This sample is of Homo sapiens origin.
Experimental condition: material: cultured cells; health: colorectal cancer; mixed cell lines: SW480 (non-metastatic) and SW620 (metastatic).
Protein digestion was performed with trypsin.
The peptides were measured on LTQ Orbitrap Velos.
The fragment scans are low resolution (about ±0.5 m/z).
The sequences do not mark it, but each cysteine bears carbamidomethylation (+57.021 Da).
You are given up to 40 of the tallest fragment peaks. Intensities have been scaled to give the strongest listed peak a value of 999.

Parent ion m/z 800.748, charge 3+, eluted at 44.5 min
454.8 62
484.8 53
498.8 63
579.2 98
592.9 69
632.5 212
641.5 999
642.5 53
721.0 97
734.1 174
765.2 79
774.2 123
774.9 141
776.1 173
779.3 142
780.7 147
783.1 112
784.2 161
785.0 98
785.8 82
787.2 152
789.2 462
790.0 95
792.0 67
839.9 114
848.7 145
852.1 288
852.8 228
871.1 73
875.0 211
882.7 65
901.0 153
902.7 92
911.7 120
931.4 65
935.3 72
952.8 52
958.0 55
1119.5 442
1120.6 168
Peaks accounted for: 1119.5: y10, 774.2: y15²⁺, 882.7: y17²⁺, 783.1: b6, 498.8: b9²⁺, 641.5: b12²⁺, 734.1: b14²⁺, 787.2: y7-H2O, 789.2: b15-H2O²⁺, 579.2: y5 or b4, 911.7: y18²⁺ or b17²⁺, 1120.6: y10 iso1
Peptide: RRHEGFAAALGDGKEPEGIFSR
Probability correct: 0.90
Modifications: none
Monoisotopic mass: 2399.2094 Da
Backbone bonds with an ion: 6 of 21
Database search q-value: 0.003
Source protein: Large ribosomal subunit protein bL20m (MRPL20, Q9BYC9)
Location: 123-144
Taxon: Homo sapiens
Neutral mass: 2399.222 Da
Order not fixed by the main ion series: R1-G5, L10-D12, G13-K14, E15-R22